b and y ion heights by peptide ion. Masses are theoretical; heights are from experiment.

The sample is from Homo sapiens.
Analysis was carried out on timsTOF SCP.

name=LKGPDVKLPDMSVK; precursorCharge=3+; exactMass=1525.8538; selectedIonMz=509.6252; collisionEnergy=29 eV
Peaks
242.186 | 19 [b2];
299.208 | 22 [b3];
333.213 | 22 [y3];
338.670 | 36 [y6^2];
426.271 | 29 [b8^2];
464.254 | 44 [y4];
508.794 | 28 [y9^2];
511.287 | 44 [b5];
532.311 | 54 [b10^2];
566.308 | 35 [y10^2];
579.281 | 42 [y5];
610.356 | 34 [b6];
614.834 | 28 [y11^2];
643.345 | 60 [y12^2];
676.333 | 100 [y6];
690.881 | 35 [b13^2];
707.392 | 26 [y13^2];
738.451 | 28 [b7];
789.417 | 22 [y7];
917.512 | 18 [y8];
1016.581 | 22 [y9]

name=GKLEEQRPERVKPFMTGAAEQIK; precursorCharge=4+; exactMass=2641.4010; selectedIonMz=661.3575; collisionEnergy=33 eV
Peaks
299.208 | 63 [b3];
409.224 | 64 [y8^2];
557.293 | 55 [b5];
588.335 | 100 [y5];
659.372 | 44 [y6];
661.862 | 86 [b11^2];
716.394 | 49 [y7];
817.441 | 84 [y8]

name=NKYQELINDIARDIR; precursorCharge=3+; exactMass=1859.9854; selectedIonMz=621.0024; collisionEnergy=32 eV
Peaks
288.203 | 87 [y2];
372.230 | 78 [y6^2];
403.230 | 54 [y3];
406.208 | 57 [b3];
429.743 | 100 [y7^2];
543.307 | 65 [y9^2];
664.370 | 63 [y11^2];
728.399 | 44 [y12^2];
729.889 | 54 [b12^2];
743.452 | 46 [y6];
776.394 | 47 [b6];
787.402 | 60 [b13^2];
809.931 | 71 [y13^2];
858.479 | 42 [y7]